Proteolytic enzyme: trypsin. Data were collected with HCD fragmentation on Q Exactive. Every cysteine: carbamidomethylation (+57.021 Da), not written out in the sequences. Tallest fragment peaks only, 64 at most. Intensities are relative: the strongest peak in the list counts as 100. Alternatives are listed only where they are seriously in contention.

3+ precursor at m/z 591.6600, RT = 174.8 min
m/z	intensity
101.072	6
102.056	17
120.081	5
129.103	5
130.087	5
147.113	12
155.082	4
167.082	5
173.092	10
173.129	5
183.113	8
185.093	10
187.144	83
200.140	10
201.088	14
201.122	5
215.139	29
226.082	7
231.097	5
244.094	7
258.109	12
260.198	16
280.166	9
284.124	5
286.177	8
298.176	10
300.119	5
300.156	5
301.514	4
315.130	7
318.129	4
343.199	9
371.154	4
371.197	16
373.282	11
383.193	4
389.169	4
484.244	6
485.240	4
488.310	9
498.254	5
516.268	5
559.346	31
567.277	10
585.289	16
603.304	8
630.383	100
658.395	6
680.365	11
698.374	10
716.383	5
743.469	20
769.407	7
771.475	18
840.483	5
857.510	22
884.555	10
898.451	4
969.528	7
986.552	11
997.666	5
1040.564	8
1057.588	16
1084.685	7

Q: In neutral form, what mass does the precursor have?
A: 1771.958 Da; that is (m/z − 1.00728) times 3.

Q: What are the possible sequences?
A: TLATESIAENIAADILK - high, 99%

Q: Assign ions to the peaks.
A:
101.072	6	?
102.056	17	Imm-E
120.081	5	?
129.103	5	y1-H2O+
130.087	5	y1-NH3+
147.113	12	y1+
155.082	4	int(AT-H2O)
167.082	5	?
173.092	10	int(AT)
173.129	5	int(SI-CO)
183.113	8	int(SI-H2O)
185.093	10	?
187.144	83	y3++
200.140	10	?
201.088	14	int(AE)
201.122	5	int(SI)
215.139	29	b2+
226.082	7	int(EN-H2O)
231.097	5	int(TE)
244.094	7	int(EN)
258.109	12	int(AAD)
260.198	16	y2+
280.166	9	?
284.124	5	?
286.177	8	b3+
298.176	10	?
300.119	5	int(TES-H2O)
300.156	5	int(ADI)
301.514	4	?
315.130	7	int(AEN)
318.129	4	int(TES)
343.199	9	?
371.154	4	?
371.197	16	?
373.282	11	y3+
383.193	4	?
389.169	4	int(ATES)
484.244	6	?
485.240	4	?
488.310	9	y4+
498.254	5	b5-H2O+
516.268	5	b5+
559.346	31	y5+
567.277	10	?
585.289	16	b6-H2O+
603.304	8	b6+
630.383	100	y6+
658.395	6	?
680.365	11	?
698.374	10	b7-H2O+
716.383	5	b7+
743.469	20	y7+
769.407	7	b8-H2O+
771.475	18	?
840.483	5	y8-NH3+
857.510	22	y8+
884.555	10	?
898.451	4	b9-H2O+
969.528	7	y9-NH3+
986.552	11	y9+
997.666	5	?
1040.564	8	y10-NH3+
1057.588	16	y10+
1084.685	7	?

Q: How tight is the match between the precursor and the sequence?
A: Computed m/z 591.6595, giving +0.8 ppm error.

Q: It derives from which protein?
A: Synemin (Q90662, Gallus gallus), residues 692 to 708 (not unique: other genes encoding it, 1).

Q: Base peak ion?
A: mz=630.383; ion=y6+; description=the last 6 residues (AADILK), charge 1+